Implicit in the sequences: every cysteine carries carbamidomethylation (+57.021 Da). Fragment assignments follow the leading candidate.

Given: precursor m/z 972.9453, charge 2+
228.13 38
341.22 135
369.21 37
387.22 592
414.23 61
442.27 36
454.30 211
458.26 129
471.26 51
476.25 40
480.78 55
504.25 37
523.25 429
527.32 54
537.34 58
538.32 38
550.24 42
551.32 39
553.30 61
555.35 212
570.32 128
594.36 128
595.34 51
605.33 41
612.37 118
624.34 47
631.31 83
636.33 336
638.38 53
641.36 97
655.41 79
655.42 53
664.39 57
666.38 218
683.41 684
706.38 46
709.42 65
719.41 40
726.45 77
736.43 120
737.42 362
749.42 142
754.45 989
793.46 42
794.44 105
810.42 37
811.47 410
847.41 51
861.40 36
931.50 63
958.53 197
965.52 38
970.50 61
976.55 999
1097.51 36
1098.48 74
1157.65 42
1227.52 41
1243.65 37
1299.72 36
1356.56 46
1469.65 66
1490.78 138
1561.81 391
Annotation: b4 (476.25); b7 (847.41); y9 (1098.48); y10 (1227.52); y11 (1356.56); y12 (1469.65)
Best match: LSQFLEEPFDEFSNDK
Match confidence: 90%
Elemental formula: C88H125N19O31; Error: -1.5 ppm; Neutral mass: 1943.876 Da

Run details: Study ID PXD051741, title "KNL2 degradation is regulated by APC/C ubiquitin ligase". Sample species: Arabidopsis thaliana. Recorded for this sample: extract: IgG bead affinity purification, in-gel tryptic digest. Proteins were proteolysed with trypsin. Run on maXis.